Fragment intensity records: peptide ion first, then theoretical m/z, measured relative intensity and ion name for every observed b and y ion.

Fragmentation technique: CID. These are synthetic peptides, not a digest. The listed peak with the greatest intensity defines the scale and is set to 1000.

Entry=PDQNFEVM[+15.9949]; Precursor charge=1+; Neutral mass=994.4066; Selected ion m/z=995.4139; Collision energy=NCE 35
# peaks
341.146 / 140 <b3>,
455.188 / 150 <b4>,
541.233 / 30 <y4>,
602.257 / 310 <b5>,
655.276 / 40 <y5>,
731.299 / 520 <b6>,
783.334 / 50 <y6>,
830.368 / 1000 <b7>

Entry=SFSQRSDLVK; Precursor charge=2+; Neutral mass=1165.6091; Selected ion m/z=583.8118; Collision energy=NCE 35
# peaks
235.108 / 40 <b2>,
246.181 / 90 <y2>,
359.265 / 280 <y3>,
423.246 / 10 <y7^2+>,
461.225 / 50 <b8^2+>,
466.762 / 160 <y8^2+>,
474.292 / 20 <y4>,
510.759 / 20 <b9^2+>,
540.296 / 40 <y9^2+>,
561.324 / 80 <y5>,
606.299 / 50 <b5>,
693.331 / 20 <b6>,
717.425 / 40 <y6>,
808.358 / 750 <b7>,
845.484 / 30 <y7>,
921.442 / 550 <b8>,
932.516 / 140 <y8>,
1020.511 / 1000 <b9>

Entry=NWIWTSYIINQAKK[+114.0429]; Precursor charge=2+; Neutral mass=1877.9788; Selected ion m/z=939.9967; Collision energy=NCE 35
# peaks
301.130 / 200 <b2>,
389.251 / 200 <y2>,
414.214 / 600 <b3>,
460.288 / 200 <y3>,
588.346 / 140 <y4>,
589.830 / 30 <y9^2+>,
600.293 / 150 <b4>,
640.354 / 20 <y10^2+>,
701.341 / 140 <b5>,
702.389 / 930 <y5>,
733.394 / 160 <y11^2+>,
788.373 / 60 <b6>,
789.936 / 290 <y12^2+>,
809.922 / 30 <b13^2+>,
815.473 / 810 <y6>,
882.975 / 720 <y13^2+>,
928.557 / 450 <y7>,
951.436 / 30 <b7>,
1064.520 / 210 <b8>,
1091.621 / 460 <y8>,
1177.604 / 150 <b9>,
1178.653 / 710 <y9>,
1279.700 / 760 <y10>,
1291.647 / 40 <b10>,
1419.706 / 90 <b11>,
1465.780 / 1000 <y11>,
1490.743 / 150 <b12>,
1578.864 / 200 <y12>,
1618.838 / 120 <b13>

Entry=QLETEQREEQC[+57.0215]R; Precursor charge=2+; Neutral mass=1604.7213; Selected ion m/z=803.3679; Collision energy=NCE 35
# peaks
463.208 / 500 <y3>,
503.230 / 500 <y7^2+>,
592.251 / 500 <y4>,
618.275 / 1000 <y9^2+>,
1143.528 / 250 <b9>

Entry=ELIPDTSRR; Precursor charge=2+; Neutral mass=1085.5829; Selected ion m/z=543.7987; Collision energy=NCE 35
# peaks
175.119 / 100 <y1>,
243.134 / 290 <b2>,
260.154 / 370 <y4^2+>,
317.667 / 20 <y5^2+>,
331.220 / 20 <y2>,
356.218 / 110 <b3>,
366.193 / 1000 <y6^2+>,
418.252 / 20 <y3>,
422.735 / 200 <y7^2+>,
479.277 / 390 <y8^2+>,
519.300 / 520 <y4>,
568.298 / 50 <b5>,
634.327 / 30 <y5>,
669.345 / 10 <b6>,
731.379 / 390 <y6>,
844.464 / 30 <y7>,
912.479 / 120 <b8>,
957.548 / 30 <y8>

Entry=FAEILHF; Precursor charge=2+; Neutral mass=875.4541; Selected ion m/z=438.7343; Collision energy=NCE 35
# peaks
166.086 / 150 <y1>,
219.113 / 470 <b2>,
265.160 / 20 <y4^2+>,
303.145 / 80 <y2>,
329.682 / 10 <y5^2+>,
348.155 / 180 <b3>,
356.195 / 100 <b6^2+>,
365.200 / 60 <y6^2+>,
416.229 / 320 <y3>,
461.239 / 50 <b4>,
529.313 / 240 <y4>,
574.324 / 90 <b5>,
658.356 / 1000 <y5>,
711.382 / 120 <b6>,
729.393 / 150 <y6>

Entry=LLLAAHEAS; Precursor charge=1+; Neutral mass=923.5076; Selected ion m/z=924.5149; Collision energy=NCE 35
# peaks
443.188 / 140 <y4>,
482.334 / 20 <b5>,
514.226 / 70 <y5>,
585.263 / 70 <y6>,
619.393 / 300 <b6>,
698.347 / 90 <y7>,
748.435 / 1000 <b7>,
819.472 / 1000 <b8>

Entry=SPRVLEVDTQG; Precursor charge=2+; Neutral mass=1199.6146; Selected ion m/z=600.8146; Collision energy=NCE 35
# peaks
204.098 / 100 <y2>,
305.146 / 100 <y3>,
341.193 / 50 <b3>,
420.173 / 270 <y4>,
440.262 / 60 <b4>,
448.745 / 50 <b8^2+>,
499.269 / 350 <b9^2+>,
519.241 / 190 <y5>,
553.346 / 280 <b5>,
557.299 / 30 <y10^2+>,
563.299 / 740 <b10^2+>,
648.284 / 120 <y6>,
682.388 / 380 <b6>,
761.368 / 20 <y7>,
781.457 / 1000 <b7>,
860.436 / 20 <y8>,
896.484 / 380 <b8>,
997.531 / 340 <b9>

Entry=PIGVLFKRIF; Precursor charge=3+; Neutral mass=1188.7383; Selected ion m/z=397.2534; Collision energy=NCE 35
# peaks
211.144 / 30 <b2>,
282.187 / 10 <y4^2+>,
355.721 / 50 <y5^2+>,
367.234 / 30 <b4>,
412.263 / 70 <y6^2+>,
435.271 / 40 <y3>,
456.295 / 10 <b8^2+>,
461.797 / 20 <y7^2+>,
480.318 / 40 <b5>,
490.308 / 1000 <y8^2+>,
546.850 / 350 <y9^2+>,
563.366 / 70 <y4>,
710.435 / 50 <y5>,
823.519 / 10 <y6>

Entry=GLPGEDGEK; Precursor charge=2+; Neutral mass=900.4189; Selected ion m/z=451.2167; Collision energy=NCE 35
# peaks
171.113 / 60 <b2>,
366.164 / 1000 <y7^2+>,
634.268 / 20 <y6>,
731.321 / 260 <y7>

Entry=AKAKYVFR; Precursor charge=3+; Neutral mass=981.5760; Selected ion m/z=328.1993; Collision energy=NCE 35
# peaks
136.092 / 73 <b3^2+>,
175.119 / 244 <y1>,
200.139 / 293 <b2>,
211.132 / 49 <y3^2+>,
271.176 / 73 <b3>,
281.671 / 146 <b5^2+>,
292.663 / 219 <y4^2+>,
322.187 / 512 <y2>,
356.711 / 73 <y5^2+>,
392.229 / 1000 <y6^2+>,
399.271 / 195 <b4>,
404.739 / 24 <b7^2+>,
421.256 / 342 <y3>,
456.277 / 439 <y7^2+>,
584.319 / 366 <y4>

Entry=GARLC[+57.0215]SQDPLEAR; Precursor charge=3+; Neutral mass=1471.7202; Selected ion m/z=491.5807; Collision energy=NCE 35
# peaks
175.119 / 20 <y1>,
244.645 / 20 <y4^2+>,
246.156 / 160 <y2>,
279.644 / 30 <b5^2+>,
285.167 / 30 <b3>,
293.171 / 730 <y5^2+>,
323.160 / 50 <b6^2+>,
350.685 / 170 <y6^2+>,
375.199 / 150 <y3>,
387.190 / 220 <b7^2+>,
398.251 / 40 <b4>,
414.714 / 30 <y7^2+>,
444.703 / 910 <b8^2+>,
458.230 / 50 <y8^2+>,
538.245 / 10 <y9^2+>,
549.772 / 80 <b10^2+>,
558.282 / 120 <b5>,
585.336 / 1000 <y5>,
614.293 / 100 <b11^2+>,
645.314 / 50 <b6>,
649.812 / 10 <b12^2+>,
672.838 / 30 <y11^2+>,
700.362 / 430 <y6>,
773.372 / 80 <b7>,
828.421 / 30 <y7>,
888.399 / 280 <b8>

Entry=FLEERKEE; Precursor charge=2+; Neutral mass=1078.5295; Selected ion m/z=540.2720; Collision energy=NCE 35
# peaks
261.160 / 210 <b2>,
277.103 / 20 <y2>,
345.674 / 20 <y5^2+>,
390.202 / 70 <b3>,
402.224 / 30 <b6^2+>,
405.198 / 30 <y3>,
410.196 / 240 <y6^2+>,
466.745 / 1000 <b7^2+>,
519.245 / 70 <b4>,
561.299 / 180 <y4>,
675.346 / 40 <b5>,
690.342 / 260 <y5>,
803.441 / 230 <b6>,
819.384 / 780 <y6>,
932.484 / 60 <b7>